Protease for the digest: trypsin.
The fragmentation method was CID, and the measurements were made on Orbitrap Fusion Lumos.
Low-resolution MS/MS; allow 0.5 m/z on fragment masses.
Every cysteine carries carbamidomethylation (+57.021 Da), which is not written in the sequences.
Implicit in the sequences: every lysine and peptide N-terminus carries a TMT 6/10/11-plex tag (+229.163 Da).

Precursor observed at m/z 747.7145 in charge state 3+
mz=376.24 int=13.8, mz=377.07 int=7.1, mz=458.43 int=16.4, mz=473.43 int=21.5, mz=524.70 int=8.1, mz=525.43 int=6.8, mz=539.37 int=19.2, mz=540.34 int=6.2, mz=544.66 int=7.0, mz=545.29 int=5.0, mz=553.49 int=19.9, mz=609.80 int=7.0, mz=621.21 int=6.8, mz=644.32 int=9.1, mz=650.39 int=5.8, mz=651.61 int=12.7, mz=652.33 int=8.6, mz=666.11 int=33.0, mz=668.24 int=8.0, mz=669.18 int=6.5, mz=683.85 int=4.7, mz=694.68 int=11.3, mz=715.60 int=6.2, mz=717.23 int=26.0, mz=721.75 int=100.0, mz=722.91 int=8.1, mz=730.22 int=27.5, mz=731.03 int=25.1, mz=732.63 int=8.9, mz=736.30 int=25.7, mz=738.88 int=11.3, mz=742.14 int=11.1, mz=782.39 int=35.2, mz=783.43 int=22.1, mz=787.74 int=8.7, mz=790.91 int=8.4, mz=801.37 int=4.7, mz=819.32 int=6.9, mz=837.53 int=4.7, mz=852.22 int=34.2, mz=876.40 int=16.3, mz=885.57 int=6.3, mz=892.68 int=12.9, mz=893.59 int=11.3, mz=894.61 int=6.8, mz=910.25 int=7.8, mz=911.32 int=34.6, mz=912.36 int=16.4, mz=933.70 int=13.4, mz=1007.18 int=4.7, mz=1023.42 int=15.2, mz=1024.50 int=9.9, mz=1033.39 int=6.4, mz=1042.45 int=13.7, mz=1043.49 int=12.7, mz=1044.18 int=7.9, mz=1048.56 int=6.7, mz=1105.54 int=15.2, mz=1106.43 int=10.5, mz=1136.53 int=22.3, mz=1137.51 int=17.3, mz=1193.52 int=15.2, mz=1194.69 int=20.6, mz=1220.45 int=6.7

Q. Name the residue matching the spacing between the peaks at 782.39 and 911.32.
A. The peaks are 128.93 apart, matching glutamate (E) with residue mass 129.04.

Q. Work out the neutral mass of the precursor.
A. Neutral mass = 3 × (m/z − 1.00728) = 2240.122 Da.

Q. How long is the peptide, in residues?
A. 14 residues long.

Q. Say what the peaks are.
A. y1 (376.24) | y2 (539.37) | y3 (668.24) | y4 (782.39) | y5 (911.32) | y6 (1048.56) | y6²⁺ (524.70) | y7 (1105.54) | y7²⁺ (553.49) | y8²⁺ (609.80) | y12²⁺ (892.68) | b3 (621.21) | b5 (910.25) | b6 (1023.42) | b7 (1136.53) | b8 (1193.52) | b10²⁺ (730.22) | b12²⁺ (852.22) | b13²⁺ (933.70) | y3-H2O (650.39) | b9²⁺ or y9²⁺ (666.11) | y2+i (540.34) | y4+i (783.43) | y5+i (912.36) | b6+i (1024.50) | y7+i (1106.43) | b7+i (1137.51)

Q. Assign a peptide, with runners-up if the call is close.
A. LDYECLIGHENEYK (99%)

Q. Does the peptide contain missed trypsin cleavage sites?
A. Missed sites: 0.

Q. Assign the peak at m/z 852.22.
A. That's b12²⁺ at m/z 852.22, in other words the first 12 residues (LDYECLIGHENE), charge 2+.

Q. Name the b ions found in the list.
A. b3, b5, b6, b7, b8, b10, b12 and b13.